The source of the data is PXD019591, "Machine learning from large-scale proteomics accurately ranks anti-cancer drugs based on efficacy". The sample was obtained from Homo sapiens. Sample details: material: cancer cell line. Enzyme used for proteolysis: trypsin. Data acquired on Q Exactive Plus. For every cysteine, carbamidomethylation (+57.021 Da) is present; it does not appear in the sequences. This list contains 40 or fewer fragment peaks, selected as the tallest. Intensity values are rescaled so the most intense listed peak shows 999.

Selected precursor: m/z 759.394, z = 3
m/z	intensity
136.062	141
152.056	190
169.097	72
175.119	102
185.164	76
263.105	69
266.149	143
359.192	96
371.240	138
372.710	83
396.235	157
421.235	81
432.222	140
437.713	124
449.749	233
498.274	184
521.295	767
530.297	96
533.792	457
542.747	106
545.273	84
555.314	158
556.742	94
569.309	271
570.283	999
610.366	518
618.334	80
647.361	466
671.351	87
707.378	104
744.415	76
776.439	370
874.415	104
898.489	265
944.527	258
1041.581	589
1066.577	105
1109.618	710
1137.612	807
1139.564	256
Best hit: RPAAPPGPPGPAAPPAPS(+79.97)PAAPVR
Confidence in the match: confident, 99%
Molecular formula: C100H159N30O29P | Monoisotopic mass: 2275.1627 Da | Explained intensity: 85% | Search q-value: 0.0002 | Source protein: Zinc finger protein ZFPM1 (ZFPM1, Q8IX07) | Position in protein: 716-739
Fragment matches: internal PA 169.097; y1 175.119; internal APP 266.149; y3 371.240; b8^2 372.710; b4 396.235; b9^2 421.235; y8^2 437.713; b10^2 449.749; b11^2 498.274; y11-H3PO4^2 521.295; b12^2 533.792; b13^2 569.309; y11^2 570.283; y6 610.366; b7 647.361; b8 744.415; y8-H3PO4 776.439; y8 874.415; b10 898.489; y10-H3PO4 944.527; y11-H3PO4 1041.581; b12 1066.577; a13 1109.618; b13 1137.612; y11 1139.564